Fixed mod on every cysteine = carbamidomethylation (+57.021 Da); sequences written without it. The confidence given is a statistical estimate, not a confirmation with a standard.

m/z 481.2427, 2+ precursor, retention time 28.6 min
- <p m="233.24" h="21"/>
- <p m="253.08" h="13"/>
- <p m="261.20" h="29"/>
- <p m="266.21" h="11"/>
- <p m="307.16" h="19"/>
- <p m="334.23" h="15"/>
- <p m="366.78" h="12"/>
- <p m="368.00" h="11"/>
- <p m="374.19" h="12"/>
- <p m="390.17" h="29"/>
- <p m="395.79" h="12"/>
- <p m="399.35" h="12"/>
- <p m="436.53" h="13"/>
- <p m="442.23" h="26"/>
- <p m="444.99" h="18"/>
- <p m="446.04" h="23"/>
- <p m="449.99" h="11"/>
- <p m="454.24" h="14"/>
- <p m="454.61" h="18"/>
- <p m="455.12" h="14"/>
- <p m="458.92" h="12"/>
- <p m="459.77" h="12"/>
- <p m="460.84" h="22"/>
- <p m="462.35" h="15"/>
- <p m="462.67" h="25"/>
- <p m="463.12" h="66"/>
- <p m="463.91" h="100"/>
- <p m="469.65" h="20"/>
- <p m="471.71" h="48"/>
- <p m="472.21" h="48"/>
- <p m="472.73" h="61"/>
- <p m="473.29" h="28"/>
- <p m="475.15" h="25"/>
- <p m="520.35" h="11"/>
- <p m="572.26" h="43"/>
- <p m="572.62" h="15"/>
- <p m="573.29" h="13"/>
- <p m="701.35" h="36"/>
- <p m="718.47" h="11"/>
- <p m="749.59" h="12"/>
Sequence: FIEPGENR
Est. probability: 0.90
Chemical formula: C42H64N12O14
Monoisotopic mass: 960.4665 Da
Intensity explained: 24%
Cleavages seen: 3 of 7
Measured neutral mass: 960.471 Da
Residues the ladder does not order: F1-I2, G5-R8
Identified fragments: a_2 = 233.24 | b_2 = 261.20 | b_3 = 390.17 | prec-H2O 2+ = 472.21 | y_4 = 475.15 | y_5 = 572.26 | y_6 = 701.35

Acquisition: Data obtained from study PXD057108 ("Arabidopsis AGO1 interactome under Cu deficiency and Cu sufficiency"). The material is from Arabidopsis thaliana. Recorded for this sample: strain: Col-0; material: seedlings; time: 12 days growth; extract: Strep-Tactin affinity purification of TST-AGO1 complexes. enzyme=trypsin. Recorded with CID fragmentation (instrument: Orbitrap Fusion). Fragment m/z values are accurate only to about 0.5.